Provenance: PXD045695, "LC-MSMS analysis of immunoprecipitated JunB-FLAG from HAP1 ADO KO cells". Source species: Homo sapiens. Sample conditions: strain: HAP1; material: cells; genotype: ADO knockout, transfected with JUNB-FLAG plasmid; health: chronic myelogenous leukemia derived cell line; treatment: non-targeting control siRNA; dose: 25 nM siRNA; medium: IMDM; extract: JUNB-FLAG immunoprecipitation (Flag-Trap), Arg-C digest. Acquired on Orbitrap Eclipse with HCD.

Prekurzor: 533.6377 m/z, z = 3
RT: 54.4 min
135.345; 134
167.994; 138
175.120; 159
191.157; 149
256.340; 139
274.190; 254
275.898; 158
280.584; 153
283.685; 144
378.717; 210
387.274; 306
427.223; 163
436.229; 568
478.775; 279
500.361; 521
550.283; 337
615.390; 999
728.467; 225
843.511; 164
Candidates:
1. RWKLGDDIDLIVR [very high, 99%]
PTMs: none
Theoretical neutral mass: 1597.8940 Da
Intensity explained: 78%
Protein match: Eukaryotic translation initiation factor 3 subunit D (EIF3D, O15371)
Measured neutral mass: 1597.891 Da
Residues whose order the peaks leave open: R1-D6
Assignments:
615.390: y5
436.229: b7++
500.361: y4
550.283: b9++
387.274: y3
274.190: y2
728.467: y6
378.717: b6++
843.511: y7
427.223: b7-H2O++
175.120: y1
283.685: b4-H2O++